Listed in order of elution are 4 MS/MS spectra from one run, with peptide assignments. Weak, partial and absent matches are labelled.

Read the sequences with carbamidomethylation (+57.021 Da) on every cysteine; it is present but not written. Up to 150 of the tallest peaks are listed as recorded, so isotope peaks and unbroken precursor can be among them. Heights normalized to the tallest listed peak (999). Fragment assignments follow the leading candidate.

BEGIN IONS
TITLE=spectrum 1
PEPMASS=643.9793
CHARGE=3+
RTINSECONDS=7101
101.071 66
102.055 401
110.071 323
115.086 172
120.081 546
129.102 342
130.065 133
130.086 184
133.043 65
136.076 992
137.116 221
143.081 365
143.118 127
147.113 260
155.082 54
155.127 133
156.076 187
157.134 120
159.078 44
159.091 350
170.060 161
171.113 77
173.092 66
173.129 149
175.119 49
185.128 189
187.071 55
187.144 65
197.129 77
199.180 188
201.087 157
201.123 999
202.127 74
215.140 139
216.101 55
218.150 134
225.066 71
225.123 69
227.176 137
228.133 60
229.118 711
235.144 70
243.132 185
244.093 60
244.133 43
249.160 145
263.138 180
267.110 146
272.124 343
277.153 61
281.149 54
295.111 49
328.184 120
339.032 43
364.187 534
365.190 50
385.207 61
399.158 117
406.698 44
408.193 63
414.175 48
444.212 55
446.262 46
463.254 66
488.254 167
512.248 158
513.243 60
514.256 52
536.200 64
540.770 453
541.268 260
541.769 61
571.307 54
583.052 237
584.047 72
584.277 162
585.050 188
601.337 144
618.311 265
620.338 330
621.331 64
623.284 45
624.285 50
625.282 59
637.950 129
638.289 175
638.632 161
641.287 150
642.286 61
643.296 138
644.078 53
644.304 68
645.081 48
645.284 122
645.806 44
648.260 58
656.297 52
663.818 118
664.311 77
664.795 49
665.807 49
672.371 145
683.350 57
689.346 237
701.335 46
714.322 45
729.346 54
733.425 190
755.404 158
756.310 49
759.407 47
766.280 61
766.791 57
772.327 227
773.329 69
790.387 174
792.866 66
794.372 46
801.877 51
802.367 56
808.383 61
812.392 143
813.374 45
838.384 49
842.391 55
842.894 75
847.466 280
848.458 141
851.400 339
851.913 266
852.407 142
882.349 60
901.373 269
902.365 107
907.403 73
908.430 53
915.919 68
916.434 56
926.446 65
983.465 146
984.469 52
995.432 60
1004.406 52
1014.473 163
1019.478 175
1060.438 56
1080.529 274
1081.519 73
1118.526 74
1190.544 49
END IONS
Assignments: 102.055 [imm(E)]; 110.071 [imm(H)]; 120.081 [imm(F)]; 129.102 [y(1)-H2O]; 130.086 [y(1)-NH3]; 147.113 [y(1)]; 201.123 [a(2)]; 202.127 [a(2) M+1]; 218.150 [y(2)]; 229.118 [b(2)]; 244.093 [internal AGD]; 281.149 [y(5)++]; 328.184 [b(3)]; 406.698 [b(7)++]; 414.175 [internal FEH]; 444.212 [y(9)-NH3++]; 446.262 [y(4)]; 513.243 [internal VFEH]; 618.311 [y(6)]; 663.818 [y(13)++]; 689.346 [y(7)]; 790.387 [y(8)]; 792.866 [y(15)-H2O++]; 794.372 [b(7)-H2O]; 801.877 [y(15)++]; 812.392 [b(7)]; 842.391 [y(16)-H2O++]; 842.894 [y(16)-NH3++]; 851.400 [y(16)++]; 907.403 [y(17)-NH3++]; 915.919 [y(17)++]; 1019.478 [y(10)]; 1118.526 [y(11)]
Suggested sequence: VEVFEHAVN(+0.98)NTAGDDLAK, 0.60 / VEVFEHAVNN(+0.98)TAGDDLAK, 0.35
These differ only in where the modification sits.

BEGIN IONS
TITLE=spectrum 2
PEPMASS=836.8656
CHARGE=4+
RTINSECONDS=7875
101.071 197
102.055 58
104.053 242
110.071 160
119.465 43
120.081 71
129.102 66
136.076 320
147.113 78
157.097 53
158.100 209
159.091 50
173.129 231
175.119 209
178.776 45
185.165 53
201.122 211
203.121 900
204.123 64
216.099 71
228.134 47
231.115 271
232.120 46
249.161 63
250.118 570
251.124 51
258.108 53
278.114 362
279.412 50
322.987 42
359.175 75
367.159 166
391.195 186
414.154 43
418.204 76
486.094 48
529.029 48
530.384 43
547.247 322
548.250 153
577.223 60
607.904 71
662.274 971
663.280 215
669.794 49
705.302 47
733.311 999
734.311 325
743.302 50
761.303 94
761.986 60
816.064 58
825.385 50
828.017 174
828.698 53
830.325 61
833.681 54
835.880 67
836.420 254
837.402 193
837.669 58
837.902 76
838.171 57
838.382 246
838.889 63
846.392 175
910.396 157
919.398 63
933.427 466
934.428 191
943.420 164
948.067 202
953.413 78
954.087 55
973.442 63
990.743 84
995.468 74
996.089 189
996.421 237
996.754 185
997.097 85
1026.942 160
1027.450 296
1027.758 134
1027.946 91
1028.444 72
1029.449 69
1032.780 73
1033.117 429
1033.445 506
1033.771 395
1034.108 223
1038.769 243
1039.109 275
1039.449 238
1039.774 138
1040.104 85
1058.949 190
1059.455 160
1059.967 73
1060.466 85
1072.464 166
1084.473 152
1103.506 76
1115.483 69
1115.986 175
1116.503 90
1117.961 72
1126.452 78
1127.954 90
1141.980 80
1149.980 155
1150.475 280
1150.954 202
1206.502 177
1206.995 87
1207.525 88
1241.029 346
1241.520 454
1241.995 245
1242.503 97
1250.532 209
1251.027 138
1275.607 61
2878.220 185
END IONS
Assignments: 101.071 [imm(Q)]; 102.055 [imm(E)]; 104.053 [imm(M)]; 110.071 [imm(H)]; 173.129 [internal IS-CO]; 175.119 [y(1)]; 201.122 [internal IS]; 203.121 [a(2)]; 204.123 [a(2) M+1]; 216.099 [internal SQ]; 228.134 [internal VQ]; 231.115 [b(2)]; 232.120 [b(2) M+1]; 258.108 [internal QE]; 359.175 [b(3)]; 367.159 [y(6)++]; 418.204 [y(3)]; 547.247 [y(4)]; 548.250 [y(4) M+1]; 662.274 [y(5)]; 663.280 [y(5) M+1]; 733.311 [y(6)]; 734.311 [y(6) M+1]; 830.325 [b(13)++]; 833.681 [b(21)+++]; 846.392 [y(7)]; 910.396 [y(23)+++]; 933.427 [y(8)]; 934.428 [y(8) M+1]; 996.089 [y(25)+++]; 996.421 [y(25)+++ M+1]; 996.754 [y(25)+++ M+2]; 997.097 [y(25)+++ M+3]; 1038.769 [y(26)+++]; 1039.109 [y(26)+++ M+1]; 1039.449 [y(26)+++ M+2]; 1039.774 [y(26)+++ M+3]; 1115.483 [precursor+++]; 1149.980 [b(19)++]; 1150.475 [b(19)++ M+1]; 1206.502 [b(20)++]; 1206.995 [b(20)++ M+1]; 1241.029 [b(21)-H2O++]; 1275.607 [y(12)]
Suggested sequence: MVQEQCCHSQLEELHCATGISLAN(+0.98)EQDR, 0.90
Mods: deamidation on N24
Theoretical neutral mass: 3343.4326 Da
Order taken from the database: M1-V2, E4-Q5, C6-E13, L14-C16, A17-G19, Q26-D27

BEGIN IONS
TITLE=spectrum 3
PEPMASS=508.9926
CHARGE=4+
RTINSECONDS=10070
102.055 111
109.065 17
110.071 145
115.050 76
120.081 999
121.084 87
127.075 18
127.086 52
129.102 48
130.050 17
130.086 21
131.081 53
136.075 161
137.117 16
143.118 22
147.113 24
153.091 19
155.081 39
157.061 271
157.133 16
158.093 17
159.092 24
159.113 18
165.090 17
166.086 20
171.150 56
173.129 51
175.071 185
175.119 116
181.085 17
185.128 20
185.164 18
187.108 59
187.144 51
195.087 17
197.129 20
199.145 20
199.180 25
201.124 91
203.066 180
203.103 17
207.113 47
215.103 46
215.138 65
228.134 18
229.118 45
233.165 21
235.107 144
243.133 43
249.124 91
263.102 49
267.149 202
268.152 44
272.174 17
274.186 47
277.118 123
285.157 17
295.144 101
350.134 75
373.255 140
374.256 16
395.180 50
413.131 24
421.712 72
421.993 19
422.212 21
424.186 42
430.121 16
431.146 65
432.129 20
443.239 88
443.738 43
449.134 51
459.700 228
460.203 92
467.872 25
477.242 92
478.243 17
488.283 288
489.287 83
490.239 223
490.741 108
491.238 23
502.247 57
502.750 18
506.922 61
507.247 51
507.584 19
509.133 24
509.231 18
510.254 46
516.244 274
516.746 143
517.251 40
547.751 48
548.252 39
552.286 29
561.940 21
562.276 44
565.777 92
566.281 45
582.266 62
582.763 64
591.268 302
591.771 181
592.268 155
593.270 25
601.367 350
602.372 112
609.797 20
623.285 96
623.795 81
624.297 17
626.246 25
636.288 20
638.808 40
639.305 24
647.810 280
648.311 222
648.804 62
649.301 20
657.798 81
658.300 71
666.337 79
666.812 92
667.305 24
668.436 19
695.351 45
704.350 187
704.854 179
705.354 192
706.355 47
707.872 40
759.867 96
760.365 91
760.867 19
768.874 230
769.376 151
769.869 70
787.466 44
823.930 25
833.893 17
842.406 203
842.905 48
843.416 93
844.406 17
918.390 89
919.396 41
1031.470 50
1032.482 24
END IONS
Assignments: 102.055 [imm(E)]; 110.071 [imm(H)]; 120.081 [imm(F)]; 121.084 [imm(F) M+1]; 158.093 [y(1)-NH3]; 173.129 [internal LS-CO]; 175.071 [a(2)]; 175.119 [y(1)]; 201.124 [internal LS]; 203.066 [b(2)]; 215.138 [internal EL-CO]; 229.118 [internal LD]; 235.107 [internal DF-CO]; 243.133 [internal EL]; 249.124 [internal FE-CO]; 263.102 [internal DF]; 267.149 [internal FF-CO]; 268.152 [internal FF-CO M+1]; 277.118 [internal FE]; 295.144 [internal FF]; 350.134 [b(3)]; 421.712 [y(7)++]; 422.212 [y(7)++ M+1]; 424.186 [internal FFE]; 477.242 [y(4)]; 478.243 [y(4) M+1]; 490.239 [y(8)++]; 490.741 [y(8)++ M+1]; 547.751 [y(9)++]; 548.252 [y(9)++ M+1]; 561.940 [y(14)+++]; 582.266 [y(10)-H2O++]; 582.763 [y(10)-H2O++ M+1]; 591.268 [y(10)++]; 591.771 [y(10)++ M+1]; 592.268 [y(10)++ M+2]; 626.246 [b(5)]; 638.808 [y(11)-H2O++]; 639.305 [y(11)-H2O++ M+1]; 647.810 [y(11)++]; 648.311 [y(11)++ M+1]; 695.351 [y(12)-H2O++]; 704.350 [y(12)++]; 704.854 [y(12)++ M+1]; 705.354 [y(6)]; 706.355 [y(6) M+1]; 759.867 [y(13)-H2O++]; 760.365 [y(13)-H2O++ M+1]; 760.867 [y(13)-H2O++ M+2]; 768.874 [y(13)++]; 769.376 [y(13)++ M+1]; 833.893 [y(14)-NH3++]; 842.406 [y(7)]; 843.416 [y(7) M+1]
Suggested sequence: SDFFELLSN(+0.98)HHLDSQSR, 0.99
Mods: deamidation on N9
Theoretical neutral mass: 2031.9286 Da
Order taken from the database: S1-D2, L12-D13, S14-S16

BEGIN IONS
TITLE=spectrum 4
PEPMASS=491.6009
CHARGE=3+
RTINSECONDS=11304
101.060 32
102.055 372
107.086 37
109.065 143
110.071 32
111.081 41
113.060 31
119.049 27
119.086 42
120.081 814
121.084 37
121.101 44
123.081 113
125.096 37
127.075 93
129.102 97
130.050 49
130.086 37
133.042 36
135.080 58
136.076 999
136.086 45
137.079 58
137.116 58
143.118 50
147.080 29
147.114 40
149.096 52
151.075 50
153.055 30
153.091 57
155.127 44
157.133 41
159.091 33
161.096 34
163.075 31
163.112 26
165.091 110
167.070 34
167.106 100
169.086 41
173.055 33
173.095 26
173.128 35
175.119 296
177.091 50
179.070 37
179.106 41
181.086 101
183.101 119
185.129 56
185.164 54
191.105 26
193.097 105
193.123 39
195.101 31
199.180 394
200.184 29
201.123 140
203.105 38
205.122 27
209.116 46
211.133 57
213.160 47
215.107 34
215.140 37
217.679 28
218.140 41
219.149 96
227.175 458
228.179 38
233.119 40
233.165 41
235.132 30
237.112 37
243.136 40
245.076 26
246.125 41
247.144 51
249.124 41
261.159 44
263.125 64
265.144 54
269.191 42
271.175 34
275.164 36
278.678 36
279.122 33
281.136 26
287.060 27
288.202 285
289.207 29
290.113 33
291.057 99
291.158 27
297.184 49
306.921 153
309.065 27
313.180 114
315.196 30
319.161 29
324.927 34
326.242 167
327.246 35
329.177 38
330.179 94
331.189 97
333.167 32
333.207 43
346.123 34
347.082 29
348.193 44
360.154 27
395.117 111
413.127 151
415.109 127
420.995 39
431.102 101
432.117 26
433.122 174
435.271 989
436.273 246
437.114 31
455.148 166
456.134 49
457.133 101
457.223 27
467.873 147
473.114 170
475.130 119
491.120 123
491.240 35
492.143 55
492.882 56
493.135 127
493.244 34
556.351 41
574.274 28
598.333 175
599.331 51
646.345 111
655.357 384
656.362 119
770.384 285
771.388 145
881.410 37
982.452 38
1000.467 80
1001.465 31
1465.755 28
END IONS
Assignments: 102.055 [imm(E)]; 120.081 [imm(F)]; 121.084 [imm(F) M+1]; 136.076 [imm(Y)]; 137.079 [imm(Y) M+1]; 173.055 [internal DG]; 175.119 [y(1)]; 185.164 [internal LV-CO]; 199.180 [a(2)]; 200.184 [a(2) M+1]; 213.160 [internal LV]; 218.140 [y(3)++]; 219.149 [internal VF-CO]; 227.175 [b(2)]; 228.179 [b(2) M+1]; 233.165 [internal FL-CO]; 245.076 [internal ED]; 247.144 [internal VF]; 249.124 [internal FT]; 261.159 [internal FL]; 271.175 [y(2)-NH3]; 288.202 [y(2)]; 289.207 [y(2) M+1]; 291.158 [y(4)-NH3++]; 326.242 [b(3)]; 327.246 [b(3) M+1]; 330.179 [internal VFT-H2O]; 346.123 [internal TED]; 348.193 [internal VFT]; 435.271 [y(3)]; 436.273 [y(3) M+1]; 556.351 [b(5)-H2O]; 574.274 [y(9)++]; 598.333 [y(4)]; 599.331 [y(4) M+1]; 655.357 [y(5)]; 656.362 [y(5) M+1]; 770.384 [y(6)]; 771.388 [y(6) M+1]; 881.410 [y(7)-H2O]; 982.452 [y(8)-H2O]; 1000.467 [y(8)]; 1001.465 [y(8) M+1]
Suggested sequence: ILVFTEDGYFLR, 0.99
Mods: none
Theoretical neutral mass: 1471.7711 Da
Order taken from the database: T5-E6

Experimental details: Organism: Homo sapiens. Conditions of this sample: material: prostate tissue (FFPE); method: Super-SILAC spike-in, Q Exactive; extract: whole cell protein extract, FASP, SAX fractionated. The protease used was trypsin. Precursors were fragmented using HCD.